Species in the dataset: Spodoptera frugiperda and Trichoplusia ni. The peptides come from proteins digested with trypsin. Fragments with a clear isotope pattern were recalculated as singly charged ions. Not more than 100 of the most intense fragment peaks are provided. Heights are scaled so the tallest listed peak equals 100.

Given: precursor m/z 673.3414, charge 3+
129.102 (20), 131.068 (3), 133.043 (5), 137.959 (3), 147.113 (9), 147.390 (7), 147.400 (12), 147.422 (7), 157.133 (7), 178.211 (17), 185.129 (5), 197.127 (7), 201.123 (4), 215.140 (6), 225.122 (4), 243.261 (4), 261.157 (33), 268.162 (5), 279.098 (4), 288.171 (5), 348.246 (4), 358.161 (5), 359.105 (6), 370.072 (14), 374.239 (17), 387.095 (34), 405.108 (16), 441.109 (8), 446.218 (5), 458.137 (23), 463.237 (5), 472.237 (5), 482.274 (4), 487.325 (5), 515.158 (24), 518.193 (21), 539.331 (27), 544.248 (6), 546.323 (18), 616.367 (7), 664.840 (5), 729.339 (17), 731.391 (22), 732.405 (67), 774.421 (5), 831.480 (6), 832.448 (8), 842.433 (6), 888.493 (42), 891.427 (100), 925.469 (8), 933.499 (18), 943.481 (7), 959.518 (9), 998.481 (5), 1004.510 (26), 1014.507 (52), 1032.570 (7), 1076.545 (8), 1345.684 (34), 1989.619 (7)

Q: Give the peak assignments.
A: 147.113 = y1 +K; 261.157 = y2 +N; 374.239 = y3 +I; 487.325 = y4 +L; 616.367 = y5 +E; 731.391 = y6 +D; 891.427 = y7 +C(cam); 446.218 = y7²⁺; 1004.510 = y8 +I; 729.339 = b6; 842.433 = b7 +L; 943.481 = b8 +T; 472.237 = b8²⁺; 1014.507 = b9 +A; 129.102 = y1-H2O; 925.469 = b8-H2O; 463.237 = b8-H2O²⁺; 358.161 = DEL internal; 387.095 = C(cam)DE-H2O internal; 405.108 = C(cam)DE internal; 518.193 = IC(cam)DE internal; 133.043 = imm(C(cam))

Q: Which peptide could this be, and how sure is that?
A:
#1 IKDNEELTAIC(cam)DELINK (high)